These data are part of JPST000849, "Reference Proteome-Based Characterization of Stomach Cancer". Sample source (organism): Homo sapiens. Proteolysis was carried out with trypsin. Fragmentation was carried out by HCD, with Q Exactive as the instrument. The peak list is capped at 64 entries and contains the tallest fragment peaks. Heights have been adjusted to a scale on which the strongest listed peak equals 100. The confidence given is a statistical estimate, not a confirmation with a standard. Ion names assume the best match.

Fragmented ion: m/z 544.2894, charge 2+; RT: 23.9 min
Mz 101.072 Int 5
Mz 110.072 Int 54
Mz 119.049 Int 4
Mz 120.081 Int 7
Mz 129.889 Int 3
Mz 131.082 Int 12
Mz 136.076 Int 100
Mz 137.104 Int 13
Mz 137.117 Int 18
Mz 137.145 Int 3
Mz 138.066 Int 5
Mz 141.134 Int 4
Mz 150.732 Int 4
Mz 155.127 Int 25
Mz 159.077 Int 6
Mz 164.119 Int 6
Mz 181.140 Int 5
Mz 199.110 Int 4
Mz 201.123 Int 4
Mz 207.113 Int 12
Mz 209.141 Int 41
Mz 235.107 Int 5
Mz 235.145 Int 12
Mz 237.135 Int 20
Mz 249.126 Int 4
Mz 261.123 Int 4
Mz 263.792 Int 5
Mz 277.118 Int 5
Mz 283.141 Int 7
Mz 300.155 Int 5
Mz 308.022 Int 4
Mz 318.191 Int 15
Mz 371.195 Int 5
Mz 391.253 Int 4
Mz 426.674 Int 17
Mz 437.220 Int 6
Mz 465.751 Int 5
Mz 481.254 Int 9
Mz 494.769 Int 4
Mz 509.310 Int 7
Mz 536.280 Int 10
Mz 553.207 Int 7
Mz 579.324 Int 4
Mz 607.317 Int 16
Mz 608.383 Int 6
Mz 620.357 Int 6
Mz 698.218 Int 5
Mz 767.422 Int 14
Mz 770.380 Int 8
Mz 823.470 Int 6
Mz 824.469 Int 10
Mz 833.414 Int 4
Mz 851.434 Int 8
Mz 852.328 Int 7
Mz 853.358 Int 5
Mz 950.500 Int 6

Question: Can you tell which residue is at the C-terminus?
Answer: Lysine [K].

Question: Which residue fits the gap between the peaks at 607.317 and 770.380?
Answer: gap=163.063; residue=tyrosine (Y); residue mass=163.063

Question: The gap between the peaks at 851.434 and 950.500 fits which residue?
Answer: Spacing 99.066 -> valine (V), residue mass 99.068.

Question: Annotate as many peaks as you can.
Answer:
- H immonium, 110.072
- Y immonium, 136.076
- y1-H2O, 137.117
- y1, 155.127
- internal AY-CO, 207.113
- a2, 209.141
- internal AY, 235.107
- b2, 237.135
- internal VEA, 300.155
- y2, 318.191
- internal EAVA, 371.195
- b4, 437.220
- y3, 481.254
- b5, 536.280
- a6, 579.324
- b6, 607.317
- b7, 770.380
- y7-H2O, 833.414
- y7, 851.434
- y8, 950.500

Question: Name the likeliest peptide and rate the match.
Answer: HVEAVAYYK[Label:13C(6)15N(2)]
Conf.: 99%